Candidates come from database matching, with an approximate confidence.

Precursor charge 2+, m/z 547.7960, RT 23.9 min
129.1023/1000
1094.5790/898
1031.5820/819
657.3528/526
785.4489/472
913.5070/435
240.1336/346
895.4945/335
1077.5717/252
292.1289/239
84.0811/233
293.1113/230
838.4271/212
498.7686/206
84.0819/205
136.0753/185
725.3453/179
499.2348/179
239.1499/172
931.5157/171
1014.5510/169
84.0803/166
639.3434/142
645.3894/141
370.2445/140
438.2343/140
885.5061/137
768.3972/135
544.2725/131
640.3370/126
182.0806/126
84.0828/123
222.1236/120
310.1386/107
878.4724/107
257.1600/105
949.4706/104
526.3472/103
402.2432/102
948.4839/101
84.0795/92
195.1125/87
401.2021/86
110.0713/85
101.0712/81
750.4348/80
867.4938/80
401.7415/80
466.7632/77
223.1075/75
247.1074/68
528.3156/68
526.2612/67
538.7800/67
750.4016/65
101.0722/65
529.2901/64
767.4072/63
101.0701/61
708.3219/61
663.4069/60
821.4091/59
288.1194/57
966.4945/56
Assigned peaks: 182.0806 (y1+ +Y) | 310.1386 (y2+ +Q) | 438.2343 (y3+ +K) | 725.3453 (y6+ +SAE) | 838.4271 (y7+ +I) | 966.4945 (y8+ +Q) | 257.1600 (b2+ +KQ) | 370.2445 (b3+ +I) | 528.3156 (b5+ +SA) | 657.3528 (b6+ +E) | 785.4489 (b7+ +K) | 913.5070 (b8+ +Q) | 292.1289 (y2-H2O+) | 293.1113 (y2-NH3+) | 708.3219 (y6-NH3+) | 821.4091 (y7-NH3+) | 948.4839 (y8-H2O+) | 239.1499 (b2-H2O+) | 240.1336 (b2-NH3+) | 639.3434 (b6-H2O+) | 895.4945 (b8-H2O+) | 885.5061 (a8+) | 1094.5790 (parent+) | 288.1194 (internal-SAE) | 401.2021 (internal-ISAE) | 84.0803 (imm(K-NH3)) | 101.0701 (imm(Q)) | 136.0753 (imm(Y))
Proposed peptide: KQISAEKQY
Posterior probability: 0.75
Runners-up: KQITADKQY (0.25)
The evidence is split between these peptides.

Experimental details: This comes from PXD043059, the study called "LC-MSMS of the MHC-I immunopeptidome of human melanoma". Source organism: Homo sapiens. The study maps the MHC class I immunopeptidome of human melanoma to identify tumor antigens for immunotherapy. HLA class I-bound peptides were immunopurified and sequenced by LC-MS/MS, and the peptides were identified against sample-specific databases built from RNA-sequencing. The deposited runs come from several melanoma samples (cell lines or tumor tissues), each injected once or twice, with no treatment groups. Sample conditions: extract: MHC class I immunoprecipitated peptides. Digestion enzyme: none used. The instrument used was orbitrap.